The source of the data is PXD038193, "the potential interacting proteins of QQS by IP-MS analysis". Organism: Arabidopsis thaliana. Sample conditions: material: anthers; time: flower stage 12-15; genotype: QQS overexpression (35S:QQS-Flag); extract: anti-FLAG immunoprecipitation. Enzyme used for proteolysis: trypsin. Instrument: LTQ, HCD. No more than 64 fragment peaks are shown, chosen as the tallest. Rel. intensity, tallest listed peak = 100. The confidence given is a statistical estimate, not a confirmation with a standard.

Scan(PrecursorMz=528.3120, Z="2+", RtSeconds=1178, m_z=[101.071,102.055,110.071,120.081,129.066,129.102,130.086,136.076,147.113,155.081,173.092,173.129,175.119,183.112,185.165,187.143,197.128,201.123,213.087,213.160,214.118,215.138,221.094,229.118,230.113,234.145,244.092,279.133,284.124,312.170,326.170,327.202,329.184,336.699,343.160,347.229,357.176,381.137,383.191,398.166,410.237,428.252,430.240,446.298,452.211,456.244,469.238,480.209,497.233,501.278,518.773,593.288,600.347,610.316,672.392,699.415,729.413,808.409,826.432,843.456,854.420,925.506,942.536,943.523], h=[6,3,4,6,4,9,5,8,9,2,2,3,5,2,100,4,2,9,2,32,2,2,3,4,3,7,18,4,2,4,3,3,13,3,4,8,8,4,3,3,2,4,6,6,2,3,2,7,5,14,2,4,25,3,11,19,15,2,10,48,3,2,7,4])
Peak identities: a2 185.165 | y8 843.456 | b2 213.160 | y7 729.413 | y6 672.392 | y8-NH3 826.432 | y1-H2O 129.102 | y1 147.113 | int. LS 201.123 | y3 347.229 | y2 234.145 | y4 446.298 | y1-NH3 130.086 | b6-NH3 593.288 | int. EV 229.118 | int. PEV 326.170 | b6 610.316 | int. NGPE 398.166 | immonium E 102.055 | int. GPEV 383.191 | int. LS-CO 173.129 | y6^2 336.699 | b3 327.202 | int. GPE 284.124 | int. VN 214.118 | int. GP 155.081 | y9-NH3 925.506 | int. LS-H2O 183.112
Leading candidate: IVNGPEVLSK - 0.90
Elemental formula: C47H82N12O15
Monoisotopic mass: 1054.6023 Da
Error: +6.8 ppm
Explained intensity: 59%
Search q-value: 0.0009